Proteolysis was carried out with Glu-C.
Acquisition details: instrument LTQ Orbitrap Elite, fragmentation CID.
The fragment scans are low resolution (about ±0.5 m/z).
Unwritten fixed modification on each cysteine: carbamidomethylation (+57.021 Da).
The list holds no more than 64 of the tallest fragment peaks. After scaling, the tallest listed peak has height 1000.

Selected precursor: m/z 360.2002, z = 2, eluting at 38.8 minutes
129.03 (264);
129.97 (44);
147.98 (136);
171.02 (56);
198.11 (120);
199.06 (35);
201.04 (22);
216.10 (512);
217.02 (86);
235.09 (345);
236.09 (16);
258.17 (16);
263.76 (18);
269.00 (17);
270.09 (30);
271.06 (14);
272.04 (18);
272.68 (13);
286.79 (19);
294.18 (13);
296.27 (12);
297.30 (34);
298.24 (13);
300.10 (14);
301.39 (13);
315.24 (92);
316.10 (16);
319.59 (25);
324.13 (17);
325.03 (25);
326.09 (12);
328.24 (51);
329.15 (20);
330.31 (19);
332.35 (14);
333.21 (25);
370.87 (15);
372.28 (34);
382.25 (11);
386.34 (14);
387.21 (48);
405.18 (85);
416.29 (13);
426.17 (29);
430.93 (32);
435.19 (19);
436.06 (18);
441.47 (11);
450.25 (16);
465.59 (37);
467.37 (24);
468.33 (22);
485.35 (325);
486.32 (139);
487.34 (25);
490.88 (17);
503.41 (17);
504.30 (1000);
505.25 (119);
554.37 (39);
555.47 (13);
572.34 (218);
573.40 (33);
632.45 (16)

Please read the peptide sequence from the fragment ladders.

A precursor at m/z 360.2002 with charge 2+ means a neutral mass of 718.386 Da.

y-ion series, C-terminus onward, starting at 19.018 (water plus a proton):
y1 147.98: +128.96 = E
y2 235.09: +87.11 = S
y4 405.18: +170.09 = a gap that fits A + V, or G + L/I (order open)
y5 504.30: +99.12 = V
Intact peptide (MH+) less the final y ion: 215.09 = a gap that fits K/Q + S, or N + T (order open)

b ladder, starting at 1.007 for a proton, read from the N-terminus:
b2 216.10: +215.09 = a gap that fits K/Q + S, or N + T (order open)
b3 315.24: +99.14 = V
b4 372.28: +57.04 = G
b5 485.35: +113.07 = L/I
b6 572.34: +86.99 = S
The whole peptide (MH+ - H2O) lies 129.04 above the last b ion, matching E

What the steps support is (215.09 Da)VGLSE; they leave the rest open. Each L may be isoleucine.

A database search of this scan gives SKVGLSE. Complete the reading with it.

215.09 Da is SK, whose residues add up to 215.127.
The peptide's calculated mass is 718.386 Da.

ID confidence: 99%
Fragment matches:
147.98,y1
235.09,y2
405.18,y4
504.30,y5
216.10,b2
315.24,b3
372.28,b4
485.35,b5
572.34,b6
387.21,y4-H2O
198.11,b2-H2O
297.30,b3-H2O
467.37,b5-H2O
554.37,b6-H2O
486.32,b5 isotope
505.25,y5 isotope
555.47,b6-H2O isotope
573.40,b6 isotope